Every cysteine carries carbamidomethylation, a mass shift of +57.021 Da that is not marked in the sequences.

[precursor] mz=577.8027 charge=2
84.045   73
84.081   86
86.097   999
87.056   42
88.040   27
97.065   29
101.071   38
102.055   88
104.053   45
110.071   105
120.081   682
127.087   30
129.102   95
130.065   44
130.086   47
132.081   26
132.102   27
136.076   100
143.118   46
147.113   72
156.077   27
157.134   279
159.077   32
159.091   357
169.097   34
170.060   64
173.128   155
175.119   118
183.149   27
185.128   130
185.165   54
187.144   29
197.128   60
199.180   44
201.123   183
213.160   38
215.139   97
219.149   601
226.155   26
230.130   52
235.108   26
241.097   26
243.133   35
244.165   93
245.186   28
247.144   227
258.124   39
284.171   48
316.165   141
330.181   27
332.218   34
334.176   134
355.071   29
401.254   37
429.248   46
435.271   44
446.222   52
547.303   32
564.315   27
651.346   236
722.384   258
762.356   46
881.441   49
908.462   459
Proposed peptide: FVWASEFIR
Est. probability: 99%
Lower-ranked matches: none
PTMs: none | Molecular formula: C57H79N13O13 | Calculated mass: 1153.5920 Da | Precursor mass error: -1.0 ppm | Bond coverage: 6 of 8 | Source protein: tyrosine--tRNA ligase (GL50803_0016612, A8BND8) | Residues: 135-143 | Measured neutral mass: 1153.591 Da
Fragment ions:
84.045   73 [immonium E-H2O]
84.081   86 [unassigned]
86.097   999 [immonium L/I]
87.056   42 [unassigned]
88.040   27 [unassigned]
97.065   29 [unassigned]
101.071   38 [unassigned]
102.055   88 [immonium E]
104.053   45 [unassigned]
110.071   105 [unassigned]
120.081   682 [immonium F]
127.087   30 [unassigned]
129.102   95 [unassigned]
130.065   44 [unassigned]
130.086   47 [unassigned]
132.081   26 [unassigned]
132.102   27 [unassigned]
136.076   100 [unassigned]
143.118   46 [unassigned]
147.113   72 [unassigned]
156.077   27 [unassigned]
157.134   279 [unassigned]
159.077   32 [internal AS]
159.091   357 [immonium W]
169.097   34 [unassigned]
170.060   64 [unassigned]
173.128   155 [unassigned]
175.119   118 [y1]
183.149   27 [unassigned]
185.128   130 [unassigned]
185.165   54 [unassigned]
187.144   29 [unassigned]
197.128   60 [unassigned]
199.180   44 [unassigned]
201.123   183 [unassigned]
213.160   38 [unassigned]
215.139   97 [unassigned]
219.149   601 [a2]
226.155   26 [unassigned]
230.130   52 [internal WA-CO]
235.108   26 [unassigned]
241.097   26 [unassigned]
243.133   35 [unassigned]
244.165   93 [unassigned]
245.186   28 [unassigned]
247.144   227 [b2]
258.124   39 [internal WA]
284.171   48 [unassigned]
316.165   141 [unassigned]
330.181   27 [unassigned]
332.218   34 [unassigned]
334.176   134 [unassigned]
355.071   29 [unassigned]
401.254   37 [unassigned]
429.248   46 [unassigned]
435.271   44 [y3]
446.222   52 [y7-NH3²⁺]
547.303   32 [unassigned]
564.315   27 [y4]
651.346   236 [y5]
722.384   258 [y6]
762.356   46 [unassigned]
881.441   49 [unassigned]
908.462   459 [y7]

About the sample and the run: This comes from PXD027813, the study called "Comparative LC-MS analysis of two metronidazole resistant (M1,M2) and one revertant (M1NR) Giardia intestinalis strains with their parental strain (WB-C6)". Sample: Giardia lamblia ATCC 50803. Sample conditions: material: trophozoite cells; medium: TYI-S-33; strain: WB-C6; genotype: parental, metronidazole sensitive. The peptides result from digestion with trypsin. The instrument in this experiment was Q Exactive Plus; ions were fragmented by HCD.